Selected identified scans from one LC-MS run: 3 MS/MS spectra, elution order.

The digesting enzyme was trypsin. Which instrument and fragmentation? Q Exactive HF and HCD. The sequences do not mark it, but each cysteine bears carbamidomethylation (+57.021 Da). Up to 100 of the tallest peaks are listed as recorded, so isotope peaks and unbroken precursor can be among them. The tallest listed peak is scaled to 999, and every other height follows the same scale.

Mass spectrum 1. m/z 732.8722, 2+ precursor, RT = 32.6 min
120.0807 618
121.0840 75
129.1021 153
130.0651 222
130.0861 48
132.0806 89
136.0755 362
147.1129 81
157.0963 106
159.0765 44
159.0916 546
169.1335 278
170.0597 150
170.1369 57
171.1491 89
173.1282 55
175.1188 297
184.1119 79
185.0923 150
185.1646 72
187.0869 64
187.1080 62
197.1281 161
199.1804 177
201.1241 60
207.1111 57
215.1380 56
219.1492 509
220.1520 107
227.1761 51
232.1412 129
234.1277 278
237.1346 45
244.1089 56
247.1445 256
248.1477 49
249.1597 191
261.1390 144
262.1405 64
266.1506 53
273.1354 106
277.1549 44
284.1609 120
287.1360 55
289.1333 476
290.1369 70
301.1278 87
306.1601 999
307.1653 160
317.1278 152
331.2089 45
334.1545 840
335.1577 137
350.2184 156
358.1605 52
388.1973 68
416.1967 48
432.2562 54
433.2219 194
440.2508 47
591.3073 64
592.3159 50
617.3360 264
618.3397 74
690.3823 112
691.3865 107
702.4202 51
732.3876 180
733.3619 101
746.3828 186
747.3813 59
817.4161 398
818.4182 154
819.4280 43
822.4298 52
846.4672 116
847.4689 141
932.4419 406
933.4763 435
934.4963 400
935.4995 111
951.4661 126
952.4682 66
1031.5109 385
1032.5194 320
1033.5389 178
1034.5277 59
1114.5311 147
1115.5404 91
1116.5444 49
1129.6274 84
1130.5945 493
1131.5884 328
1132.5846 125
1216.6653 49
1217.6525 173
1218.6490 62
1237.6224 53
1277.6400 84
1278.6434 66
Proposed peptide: WFVVDAEGQTVGR as its M+1 isotope, probability 99%
Share of listed intensity explained: 48% | Cleavages seen: 11 of 12 | Observed mass: 1463.730 Da (M+1 peak)
Fragment annotation: F immonium = 120.0807; F immonium isotope = 121.0840; internal VG-CO = 129.1021; internal VG = 157.0963; W immonium = 159.0916; internal TV-CO = 173.1282; y1 = 175.1188; internal TV = 201.1241; internal FV-CO = 219.1492; internal FV-CO isotope = 220.1520; y2 = 232.1412; internal FV = 247.1445; internal FV isotope = 248.1477; internal GQT = 287.1360; a2 = 306.1601; a2 isotope = 307.1653; y3 = 331.2089; b2 = 334.1545; b2 isotope = 335.1577; y4 = 432.2562; b3 = 433.2219; y6 = 617.3360; y6 isotope = 618.3397; y7 = 746.3828; y7 isotope = 747.3813; y8 = 817.4161; y8 isotope = 818.4182; y8 2nd isotope = 819.4280; y9 = 932.4419; y10 = 1031.5109; y10 isotope = 1032.5194; y12 = 1277.6400; y12 isotope = 1278.6434

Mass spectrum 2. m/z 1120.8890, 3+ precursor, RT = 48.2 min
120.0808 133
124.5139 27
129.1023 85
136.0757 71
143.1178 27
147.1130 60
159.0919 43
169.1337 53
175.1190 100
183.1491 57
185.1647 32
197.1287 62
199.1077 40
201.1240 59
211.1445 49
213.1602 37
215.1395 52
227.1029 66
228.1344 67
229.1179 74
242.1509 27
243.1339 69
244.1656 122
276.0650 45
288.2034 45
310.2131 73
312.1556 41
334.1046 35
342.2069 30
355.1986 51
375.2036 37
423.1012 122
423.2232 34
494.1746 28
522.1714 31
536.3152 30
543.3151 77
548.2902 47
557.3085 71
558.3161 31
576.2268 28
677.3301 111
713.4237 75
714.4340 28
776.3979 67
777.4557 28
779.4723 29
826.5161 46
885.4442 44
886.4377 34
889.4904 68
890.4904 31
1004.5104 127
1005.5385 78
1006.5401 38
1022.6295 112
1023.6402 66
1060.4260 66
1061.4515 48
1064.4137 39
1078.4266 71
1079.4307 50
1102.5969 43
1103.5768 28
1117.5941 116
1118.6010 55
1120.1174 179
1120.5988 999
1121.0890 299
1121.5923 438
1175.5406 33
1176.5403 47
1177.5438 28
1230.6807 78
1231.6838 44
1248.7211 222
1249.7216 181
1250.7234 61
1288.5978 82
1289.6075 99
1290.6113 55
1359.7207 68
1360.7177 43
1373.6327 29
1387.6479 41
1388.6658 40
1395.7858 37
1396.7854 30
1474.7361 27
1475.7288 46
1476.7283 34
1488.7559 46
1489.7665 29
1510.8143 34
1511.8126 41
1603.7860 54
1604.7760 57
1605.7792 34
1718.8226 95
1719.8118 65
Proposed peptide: TGDTLCDETAPIVLESM(ox)DFPEPVIGIAVEPK as its M+1 isotope, probability 90%
Share of listed intensity explained: 22% | Cleavages seen: 11 of 30 | Observed mass: 3359.645 Da (M+1 peak)
Fragment annotation: F immonium = 120.0808; y1-H2O = 129.1023; y1 = 147.1130; internal GIA = 242.1509; y2 = 244.1656; internal PIV = 310.2131; y3-H2O = 355.1986; internal PEPV = 423.2232; y5 = 543.3151; y7 = 713.4237; y8 = 826.5161; y10 = 1022.6295; y10 isotope = 1023.6402; b10 = 1064.4137; y12 = 1248.7211; y12 isotope = 1249.7216; y12 2nd isotope = 1250.7234; b13 = 1373.6327; y13 = 1395.7858; y13 isotope = 1396.7854; y14 = 1510.8143; y14 isotope = 1511.8126

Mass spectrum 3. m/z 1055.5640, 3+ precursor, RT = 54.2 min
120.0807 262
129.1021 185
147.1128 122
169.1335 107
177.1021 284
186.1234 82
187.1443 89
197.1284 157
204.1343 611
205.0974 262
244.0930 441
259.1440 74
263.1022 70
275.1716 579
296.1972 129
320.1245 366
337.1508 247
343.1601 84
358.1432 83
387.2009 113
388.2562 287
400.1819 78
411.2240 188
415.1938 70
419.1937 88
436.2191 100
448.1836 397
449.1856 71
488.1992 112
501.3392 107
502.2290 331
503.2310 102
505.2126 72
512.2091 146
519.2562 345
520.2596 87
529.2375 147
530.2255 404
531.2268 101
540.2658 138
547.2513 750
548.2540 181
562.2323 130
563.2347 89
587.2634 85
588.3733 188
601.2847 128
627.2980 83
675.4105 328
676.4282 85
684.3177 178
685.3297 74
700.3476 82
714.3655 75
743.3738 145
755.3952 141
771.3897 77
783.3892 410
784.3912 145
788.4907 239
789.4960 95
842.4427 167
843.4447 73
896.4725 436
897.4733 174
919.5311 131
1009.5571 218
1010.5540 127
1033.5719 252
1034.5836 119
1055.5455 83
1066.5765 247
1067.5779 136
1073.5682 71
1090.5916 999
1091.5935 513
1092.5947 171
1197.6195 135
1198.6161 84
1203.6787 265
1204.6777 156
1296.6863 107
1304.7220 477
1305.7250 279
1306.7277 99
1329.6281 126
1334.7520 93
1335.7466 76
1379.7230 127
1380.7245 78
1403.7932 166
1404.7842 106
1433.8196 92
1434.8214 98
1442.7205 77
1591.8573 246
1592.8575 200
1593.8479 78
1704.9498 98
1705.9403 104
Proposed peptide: GFDQVPVVDESGVILGM(ox)VTLGNMLSSLLAGK as its M+2 isotope, probability 90%
Share of listed intensity explained: 65% | Cleavages seen: 22 of 30 | Observed mass: 3163.670 Da (M+2 peak)
Fragment annotation: F immonium = 120.0807; y1-H2O = 129.1021; y1 = 147.1128; internal VP-CO = 169.1335; a2 = 177.1021; y2-H2O = 186.1234; internal VP = 197.1284; y2 = 204.1343; b2 = 205.0974; internal DQ = 244.0930; internal FD = 263.1022; y3 = 275.1716; internal VPV = 296.1972; b3 = 320.1245; internal DQV = 343.1601; y4 = 388.2562; internal PVVD = 411.2240; internal MLSS = 419.1937; b4 = 448.1836; b4 isotope = 449.1856; y5 = 501.3392; a5 = 519.2562; a5 isotope = 520.2596; b5-H2O = 529.2375; b5-NH3 = 530.2255; b5-NH3 isotope = 531.2268; internal PVVDE = 540.2658; b5 = 547.2513; b5 isotope = 548.2540; y6 = 588.3733; internal PVVDES = 627.2980; y7 = 675.4105; b7 = 743.3738; y8 = 788.4907; y8 isotope = 789.4960; b8 = 842.4427; b8 isotope = 843.4447; y9 = 919.5311; y10 = 1033.5719; y10 isotope = 1034.5836; y11-NH3 = 1073.5682; y11 = 1090.5916; y11 isotope = 1091.5935; y11 2nd isotope = 1092.5947; y12 = 1203.6787; y12 isotope = 1204.6777; y13 = 1304.7220; y13 isotope = 1305.7250; y13 2nd isotope = 1306.7277; b13 = 1329.6281; y14 = 1403.7932; b14 = 1442.7205